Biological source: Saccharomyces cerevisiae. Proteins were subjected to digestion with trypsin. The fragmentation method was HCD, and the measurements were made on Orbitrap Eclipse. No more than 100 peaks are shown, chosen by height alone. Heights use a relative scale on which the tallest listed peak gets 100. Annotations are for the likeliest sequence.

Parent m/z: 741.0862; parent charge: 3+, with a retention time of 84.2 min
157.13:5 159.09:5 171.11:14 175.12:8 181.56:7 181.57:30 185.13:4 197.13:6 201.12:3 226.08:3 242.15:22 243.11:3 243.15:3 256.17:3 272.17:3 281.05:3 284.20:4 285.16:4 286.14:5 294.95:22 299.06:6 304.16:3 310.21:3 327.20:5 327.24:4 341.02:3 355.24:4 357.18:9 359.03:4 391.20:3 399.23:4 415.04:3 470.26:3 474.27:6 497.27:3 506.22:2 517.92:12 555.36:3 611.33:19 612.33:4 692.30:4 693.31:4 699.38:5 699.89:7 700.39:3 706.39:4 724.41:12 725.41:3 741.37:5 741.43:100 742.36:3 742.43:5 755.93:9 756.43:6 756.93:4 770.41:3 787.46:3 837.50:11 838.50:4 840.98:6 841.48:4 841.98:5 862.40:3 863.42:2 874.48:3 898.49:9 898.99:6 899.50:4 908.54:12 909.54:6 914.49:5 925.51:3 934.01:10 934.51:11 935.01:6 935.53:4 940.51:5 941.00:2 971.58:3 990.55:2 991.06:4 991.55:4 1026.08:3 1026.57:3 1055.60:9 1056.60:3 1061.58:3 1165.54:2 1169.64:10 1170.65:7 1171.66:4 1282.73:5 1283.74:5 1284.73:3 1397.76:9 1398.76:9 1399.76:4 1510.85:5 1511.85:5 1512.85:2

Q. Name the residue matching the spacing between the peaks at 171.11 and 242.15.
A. The residue matching the gap of 71.04 is alanine (A), residue mass 71.04.

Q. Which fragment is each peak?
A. 175.12 y1 +R, 304.16 y2 +E, 474.27 y3 +K[Acetyl], 611.33 y4 +H, 724.41 y5 +I, 837.50 y6 +L, 908.54 y7 +A, 1055.60 y8 +F, 1169.64 y9 +N, 1282.73 y10 +L, 1397.76 y11 +D, 699.38 y11++, 1510.85 y12 +L, 755.93 y12++, 840.98 y13++ +K[Acetyl], 898.49 y14++ +D, 934.01 y15++ +A, 990.55 y16++ +L, 1026.08 y17++ +A, 1061.58 y18++ +A, 171.11 b2 +VA, 242.15 b3 +A, 355.24 b4 +L, 470.26 b9++, 925.51 y15-NH3++, 327.24 a4, 157.13 int. AL-CO, 185.13 int. AL, 256.17 int. AAL, 284.20 int. K[Acetyl]L, 286.14 int. DK[Acetyl], 327.20 int. AALA, 357.18 int. ADK[Acetyl], 399.23 int. DK[Acetyl]L, 243.15 b3 isotope, 612.33 y4 isotope, 699.89 y11++ isotope, 700.39 y11++ 2nd isotope, 725.41 y5 isotope, 756.43 y12++ isotope, 756.93 y12++ 2nd isotope, 838.50 y6 isotope, 841.48 y13++ isotope, 841.98 y13++ 2nd isotope, 898.99 y14++ isotope, 899.50 y14++ 2nd isotope, 909.54 y7 isotope, 934.51 y15++ isotope, 935.01 y15++ 2nd isotope, 1026.57 y17++ isotope, 1056.60 y8 isotope, 1170.65 y9 isotope, 1171.66 y9 2nd isotope, 1283.74 y10 isotope, 1284.73 y10 2nd isotope, 1398.76 y11 isotope, 1399.76 y11 2nd isotope, 1511.85 y12 isotope, 1512.85 y12 2nd isotope

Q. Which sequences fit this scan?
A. VAALADK[Acetyl]LDLNFALIHK[Acetyl]ER (confidence 90%)

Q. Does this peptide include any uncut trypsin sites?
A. The peptide contains none.

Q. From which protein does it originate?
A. Ribose-phosphate pyrophosphokinase 4 (PRS4, P38063), residues 189 to 207.

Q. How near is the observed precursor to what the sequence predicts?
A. Using the theoretical m/z of 741.0828, one obtains an error of +4.6 ppm.

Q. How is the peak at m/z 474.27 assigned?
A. The peak at m/z 474.27 is assigned to y3, which represents the last 3 residues (KER), charge 1+.